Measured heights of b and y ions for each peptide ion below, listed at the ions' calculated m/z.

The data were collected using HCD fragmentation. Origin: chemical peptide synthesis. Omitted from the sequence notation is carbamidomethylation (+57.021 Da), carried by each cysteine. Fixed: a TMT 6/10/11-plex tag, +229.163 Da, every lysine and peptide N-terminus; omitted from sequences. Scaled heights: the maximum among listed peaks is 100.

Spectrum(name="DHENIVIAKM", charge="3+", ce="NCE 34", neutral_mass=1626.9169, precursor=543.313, mz=[241.6317,306.1530,345.1971,363.1744,419.7165,469.2507,482.2561,507.3162,578.3533,611.2986,691.4374,725.3416,790.5058,838.4257,937.4941], y=[3,13,3,100,28,4,8,12,22,5,25,10,8,4,2], ann=["b2++","b3++","b1","b4++","b5++","b6++","b2","y2","y3","b3","y4","b4","y5","b5","b6"])

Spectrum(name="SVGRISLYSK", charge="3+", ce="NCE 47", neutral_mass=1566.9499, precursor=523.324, mz=[315.2003,317.2022,371.7423,376.2757,415.2583,416.2707,463.3078,471.8003,473.2921,553.3320,576.8505,596.8480,626.3711,629.3932,739.4551,826.4872,829.5093,939.5712,942.5934], y=[29,50,2,48,11,50,100,5,37,7,2,5,68,5,18,25,1,8,2], ann=["b4++","b1","b5++","y1","b6++","b2","y2","b7++","b3","b8++","y8++","b9++","y3","b4","y4","y5","b6","y6","b7"])

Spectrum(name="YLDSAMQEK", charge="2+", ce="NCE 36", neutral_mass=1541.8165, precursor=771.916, mz=[376.2757,393.2336,505.3183,506.3176,621.3445,633.3769,708.3766,764.4174,779.4137,835.4545,910.4542,922.4865,1037.5134,1038.5127,1150.5975,1167.5553], y=[52,70,26,31,100,27,26,36,36,15,21,52,26,28,29,13], ann=["y1","b1","y2","b2","b3","y3","b4","y4","b5","y5","b6","y6","y7","b7","y8","b8"])

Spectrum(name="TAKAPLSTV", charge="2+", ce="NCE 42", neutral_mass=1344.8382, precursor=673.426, mz=[118.0863,219.1339,306.1660,331.2179,402.2550,415.7787,464.3050,516.3028,520.8470,564.3631,587.3399,614.8869,759.5129,830.5500,927.6028,944.5978,1015.6349,1040.6869], y=[3,12,3,30,17,100,20,10,43,28,3,7,12,8,2,3,4,1], ann=["y1","y2","y3","b1","b2","b4++","b5++","y5","b6++","b7++","y6","b8++","b3","b4","b5","y7","y8","b6"])